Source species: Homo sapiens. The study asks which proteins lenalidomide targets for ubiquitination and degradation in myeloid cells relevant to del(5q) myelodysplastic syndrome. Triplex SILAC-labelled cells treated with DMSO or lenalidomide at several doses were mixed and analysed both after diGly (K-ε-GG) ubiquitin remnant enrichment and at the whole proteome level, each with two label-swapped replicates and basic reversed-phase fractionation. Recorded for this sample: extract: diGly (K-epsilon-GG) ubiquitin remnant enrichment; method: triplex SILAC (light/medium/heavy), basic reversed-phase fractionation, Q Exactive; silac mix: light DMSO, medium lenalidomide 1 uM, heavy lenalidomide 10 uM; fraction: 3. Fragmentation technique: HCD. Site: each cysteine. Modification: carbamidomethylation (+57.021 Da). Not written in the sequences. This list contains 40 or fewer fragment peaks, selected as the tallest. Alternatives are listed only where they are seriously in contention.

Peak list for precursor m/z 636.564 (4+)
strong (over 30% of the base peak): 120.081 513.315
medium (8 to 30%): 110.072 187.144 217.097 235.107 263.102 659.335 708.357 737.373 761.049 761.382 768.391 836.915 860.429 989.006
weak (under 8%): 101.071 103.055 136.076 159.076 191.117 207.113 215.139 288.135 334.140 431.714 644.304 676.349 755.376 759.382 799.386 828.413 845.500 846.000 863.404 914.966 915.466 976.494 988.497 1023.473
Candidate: FDASFFGVHPKQ[+0.9840]AHTMDPQLRL
Posterior probability: 0.45
Competing matches: FDASFFGVHPKQAHTMDPQ[+0.9840]LRL (confidence 0.45)
These differ only in where the modification sits.
Taxon: Homo sapiens
Assignments under the best match:
110.072  immonium H
120.081  immonium F
235.107  a2+
263.102  b2+
334.140  b3+
659.335  y17+++
708.357  y18+++
737.373  y19+++
759.382  y13-H2O++
761.049  y20+++
761.382  y20+++ 13C
768.391  y13++
799.386  y21+++
828.413  y14-NH3++
836.915  y14++
914.966  y16++
915.466  y16++ 13C
988.497  y17++
989.006  y17++ 13C